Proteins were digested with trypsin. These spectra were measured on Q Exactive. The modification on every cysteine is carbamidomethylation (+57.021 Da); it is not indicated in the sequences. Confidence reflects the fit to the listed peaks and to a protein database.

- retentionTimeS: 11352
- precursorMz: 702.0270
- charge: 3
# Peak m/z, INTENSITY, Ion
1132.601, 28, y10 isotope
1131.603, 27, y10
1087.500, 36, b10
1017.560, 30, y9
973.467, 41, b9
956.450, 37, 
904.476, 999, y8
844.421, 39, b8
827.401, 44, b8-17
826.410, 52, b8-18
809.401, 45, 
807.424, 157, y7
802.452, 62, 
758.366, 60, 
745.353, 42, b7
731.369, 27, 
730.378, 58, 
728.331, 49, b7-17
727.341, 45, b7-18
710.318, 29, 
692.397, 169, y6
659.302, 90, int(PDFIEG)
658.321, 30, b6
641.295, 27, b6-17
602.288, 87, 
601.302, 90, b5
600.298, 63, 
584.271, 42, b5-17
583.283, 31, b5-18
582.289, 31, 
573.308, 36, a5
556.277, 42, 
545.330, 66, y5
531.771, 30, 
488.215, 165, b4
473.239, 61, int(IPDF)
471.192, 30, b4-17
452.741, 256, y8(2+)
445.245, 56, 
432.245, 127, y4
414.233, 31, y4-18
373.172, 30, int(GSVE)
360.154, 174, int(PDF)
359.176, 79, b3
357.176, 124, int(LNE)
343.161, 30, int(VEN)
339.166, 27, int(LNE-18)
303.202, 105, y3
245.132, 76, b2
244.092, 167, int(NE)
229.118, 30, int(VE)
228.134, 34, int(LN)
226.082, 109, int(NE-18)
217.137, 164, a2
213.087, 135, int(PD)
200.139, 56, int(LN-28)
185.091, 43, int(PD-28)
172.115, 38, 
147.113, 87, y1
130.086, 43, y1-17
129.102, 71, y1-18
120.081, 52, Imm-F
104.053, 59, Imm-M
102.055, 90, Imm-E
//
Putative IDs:
1) MLNEIGSVENIPDFIEGVK: confident
Molecular formula: C93H150N22O31S; Precursor neutral mass: 2103.059 Da; Order not fixed by the main ion series: M1-L2, G17-V18